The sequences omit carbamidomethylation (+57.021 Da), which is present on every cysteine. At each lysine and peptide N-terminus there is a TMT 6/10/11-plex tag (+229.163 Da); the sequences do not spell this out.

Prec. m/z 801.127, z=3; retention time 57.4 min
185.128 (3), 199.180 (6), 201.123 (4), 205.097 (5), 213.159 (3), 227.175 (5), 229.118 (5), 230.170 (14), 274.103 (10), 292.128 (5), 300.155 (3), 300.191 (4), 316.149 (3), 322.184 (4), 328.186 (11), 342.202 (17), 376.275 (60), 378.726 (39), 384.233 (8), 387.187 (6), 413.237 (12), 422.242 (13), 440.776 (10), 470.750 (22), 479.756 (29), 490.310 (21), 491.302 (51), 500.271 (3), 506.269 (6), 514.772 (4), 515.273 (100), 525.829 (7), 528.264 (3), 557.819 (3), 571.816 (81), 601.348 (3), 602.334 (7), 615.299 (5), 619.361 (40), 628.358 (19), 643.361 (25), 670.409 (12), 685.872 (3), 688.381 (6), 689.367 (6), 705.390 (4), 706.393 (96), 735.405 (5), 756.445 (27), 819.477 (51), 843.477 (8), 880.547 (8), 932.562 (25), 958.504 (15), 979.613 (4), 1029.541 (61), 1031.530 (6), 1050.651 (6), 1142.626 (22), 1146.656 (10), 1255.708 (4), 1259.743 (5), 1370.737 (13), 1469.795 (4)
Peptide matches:
- VADQISDAILDVILSQDK (prob. 99%)
Chemical formula: C100[13C]8H183N23[15N]2O35
Theoretical neutral mass: 2400.3518 Da
Order not shown by the fragments: V1-Q4
Annotated peaks: 376.275 -> y1+ | 491.302 -> y2+ | 619.361 -> y3+ | 706.393 -> y4+ | 819.477 -> y5+ | 932.562 -> y6+ | 1146.656 -> y8+ | 1259.743 -> y9+ | 643.361 -> b4+ | 756.445 -> b5+ | 843.477 -> b6+ | 958.504 -> b7+ | 1029.541 -> b8+ | 1142.626 -> b9+ | 1255.708 -> b10+ | 1370.737 -> b11+ | 1469.795 -> b12+ | 601.348 -> y3-H2O+ | 602.334 -> y3-NH3+ | 688.381 -> y4-H2O+ | 689.367 -> y4-NH3+ | 185.128 -> int(AI) | 199.180 -> int(IL-CO) | 201.123 -> int(IS) | 213.159 -> int(VI) | 227.175 -> int(IL) | 229.118 -> int(LD) | 274.103 -> int(SDA) | 300.155 -> int(DAI) | 316.149 -> int(ISD) | 328.186 -> int(LDV) | 342.202 -> int(ILD) | 387.187 -> int(ISDA) | 413.237 -> int(DAIL) | 230.170 -> whole tag

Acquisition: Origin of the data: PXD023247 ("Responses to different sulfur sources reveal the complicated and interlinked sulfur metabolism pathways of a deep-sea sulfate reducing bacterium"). The sample was prepared from Oceanidesulfovibrio marinus. Experimental condition: run type: fraction series; strain: CS1; material: cells. The enzyme used for digestion was trypsin. Fragmentation was carried out by HCD, with Q Exactive Plus as the instrument.